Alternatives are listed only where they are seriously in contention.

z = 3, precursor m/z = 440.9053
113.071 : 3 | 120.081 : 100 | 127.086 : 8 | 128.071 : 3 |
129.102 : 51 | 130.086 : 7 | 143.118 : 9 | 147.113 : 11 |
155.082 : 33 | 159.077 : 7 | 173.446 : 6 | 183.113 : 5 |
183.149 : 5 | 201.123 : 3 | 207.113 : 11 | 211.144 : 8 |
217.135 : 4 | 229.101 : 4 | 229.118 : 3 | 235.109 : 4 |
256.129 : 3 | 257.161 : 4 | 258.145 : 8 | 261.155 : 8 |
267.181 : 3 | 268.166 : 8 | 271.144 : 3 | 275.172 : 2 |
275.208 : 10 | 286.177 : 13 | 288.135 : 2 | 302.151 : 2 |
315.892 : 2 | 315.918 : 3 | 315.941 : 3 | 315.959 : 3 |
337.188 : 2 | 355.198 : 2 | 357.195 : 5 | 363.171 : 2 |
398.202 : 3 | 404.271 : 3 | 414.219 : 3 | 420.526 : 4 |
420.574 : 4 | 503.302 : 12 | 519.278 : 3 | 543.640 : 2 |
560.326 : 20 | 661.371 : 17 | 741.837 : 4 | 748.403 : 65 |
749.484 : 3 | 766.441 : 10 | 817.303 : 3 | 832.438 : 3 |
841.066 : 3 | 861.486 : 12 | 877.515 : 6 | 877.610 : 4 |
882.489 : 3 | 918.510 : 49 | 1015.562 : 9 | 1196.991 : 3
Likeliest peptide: ASFPGISTGPMKK
Probability: 99%
Mods: none
Calculated mass: 1319.6908 Da
Backbone bonds with an ion: 10 of 12
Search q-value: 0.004
From protein: Laminin subunit beta-1 (LAMB1, P07942)
Organism: Homo sapiens
Observed mass: 1319.694 Da
Residues whose order the peaks leave open: A1-S2, P10-M11
Assigned peaks: 120.08 is imm(F); 748.40 is y7; 129.10 is y1-H2O; 918.51 is y9; 155.08 is int. PG; 560.33 is y5; 661.37 is y6; 503.30 is y4; 861.49 is y8; 207.11 is int. SF-CO; 147.11 is y1; 275.21 is y2; 1015.56 is y10; 127.09 is int. PG-CO; 258.15 is int. GIS; 268.17 is int. PGI; 159.08 is b2; 130.09 is y1-NH3; 183.11 is int. IS-H2O; 357.20 is int. PMK; 235.11 is int. SF; 229.10 is int. PM; 201.12 is int. IS; 256.13 is int. TGP; 414.22 is int. GPMK; 288.14 is b3-H2O; 355.20 is int. PGIS; 302.15 is int. FPG

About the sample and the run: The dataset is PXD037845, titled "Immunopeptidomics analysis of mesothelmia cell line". Sample: Homo sapiens. Data were acquired on peptides that had not been treated with a protease. Mass spectrometer used: Orbitrap Fusion.